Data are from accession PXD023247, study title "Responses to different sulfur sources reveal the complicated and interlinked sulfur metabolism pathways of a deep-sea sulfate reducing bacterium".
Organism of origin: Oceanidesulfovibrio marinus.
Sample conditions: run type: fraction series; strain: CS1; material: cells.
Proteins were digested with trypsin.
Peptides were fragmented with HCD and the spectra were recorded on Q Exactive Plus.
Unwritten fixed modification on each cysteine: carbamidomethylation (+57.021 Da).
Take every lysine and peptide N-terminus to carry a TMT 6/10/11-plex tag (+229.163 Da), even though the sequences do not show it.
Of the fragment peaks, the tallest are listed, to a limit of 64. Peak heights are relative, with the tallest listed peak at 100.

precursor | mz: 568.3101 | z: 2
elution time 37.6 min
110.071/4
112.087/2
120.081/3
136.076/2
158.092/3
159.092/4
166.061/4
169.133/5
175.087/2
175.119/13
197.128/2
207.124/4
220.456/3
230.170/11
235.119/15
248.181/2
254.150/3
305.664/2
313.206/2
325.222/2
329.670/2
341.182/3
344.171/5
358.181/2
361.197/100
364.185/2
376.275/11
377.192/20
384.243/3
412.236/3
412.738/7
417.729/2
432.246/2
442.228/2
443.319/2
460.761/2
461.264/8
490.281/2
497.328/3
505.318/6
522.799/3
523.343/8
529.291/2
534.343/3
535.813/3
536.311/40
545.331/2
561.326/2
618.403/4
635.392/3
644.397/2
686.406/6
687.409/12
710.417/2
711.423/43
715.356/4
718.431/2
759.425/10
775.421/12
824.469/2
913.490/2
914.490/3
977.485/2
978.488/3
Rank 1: M[Oxidation]AIVDWR
Conf.: 95%
Lower-ranked matches: nothing close
Formula: C48[13C]4H83N12[15N]O13S | Monoisotopic mass: 1134.6059 Da | Share of listed intensity explained: 53% | Protein match: Iron-containing alcohol dehydrogenase (DQK91_21595, A0A6P1Z9T4) | Protein positions: 165-171
Matched peaks:
* 112.087 = R-NH3 immonium
* 158.092 = y1-NH3
* 159.092 = W immonium
* 175.119 = y1
* 230.170 = intact tag
* 344.171 = y2-NH3
* 361.197 = y2
* 384.243 = b2-CH4SO
* 497.328 = b3-CH4SO
* 536.311 = p-CH4SO²⁺
* 561.326 = b3
* 711.423 = b5-CH4SO
* 775.421 = b5